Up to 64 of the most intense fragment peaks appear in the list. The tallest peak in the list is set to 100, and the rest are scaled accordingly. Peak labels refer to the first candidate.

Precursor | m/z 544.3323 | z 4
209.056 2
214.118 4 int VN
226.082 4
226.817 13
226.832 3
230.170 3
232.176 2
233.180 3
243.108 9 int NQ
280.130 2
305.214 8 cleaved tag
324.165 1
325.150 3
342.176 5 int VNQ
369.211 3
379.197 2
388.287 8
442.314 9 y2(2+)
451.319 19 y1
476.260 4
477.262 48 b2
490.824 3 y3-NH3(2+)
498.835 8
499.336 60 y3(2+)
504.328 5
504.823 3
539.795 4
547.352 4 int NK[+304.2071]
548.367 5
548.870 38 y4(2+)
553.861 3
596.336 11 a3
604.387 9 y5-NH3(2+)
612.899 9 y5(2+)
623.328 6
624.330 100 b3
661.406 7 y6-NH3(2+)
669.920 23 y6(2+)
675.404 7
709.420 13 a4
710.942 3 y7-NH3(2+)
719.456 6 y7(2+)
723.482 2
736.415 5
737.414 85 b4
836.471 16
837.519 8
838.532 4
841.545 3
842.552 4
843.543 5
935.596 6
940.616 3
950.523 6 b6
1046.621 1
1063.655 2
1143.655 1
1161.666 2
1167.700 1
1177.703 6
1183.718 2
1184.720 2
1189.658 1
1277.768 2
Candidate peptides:
#1 [+304.2071]-GDFIVNQVNK[+304.2071]K[+304.2071] (99%)
Monoisotopic mass: 2173.3041 Da
Mass error: -1.8 ppm
Matched intensity: 74%
Bond coverage: 9 of 10
Source protein: Elongation factor G 2 (fusA2, Q6MP77)
Position in protein: 339-349
Order taken from the database: G1-D2

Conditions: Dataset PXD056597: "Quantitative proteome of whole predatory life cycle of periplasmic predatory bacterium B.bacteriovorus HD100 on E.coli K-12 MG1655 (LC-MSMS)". The sample derives from Bdellovibrio bacteriovorus HD100. Sample conditions: strain: HD100 and K-12 MG1655; material: cell pellet; genotype: wild type; medium: Ca/HEPES buffer. Protein cleavage by trypsin. Tandem mass spectra were obtained on Orbitrap Fusion Lumos.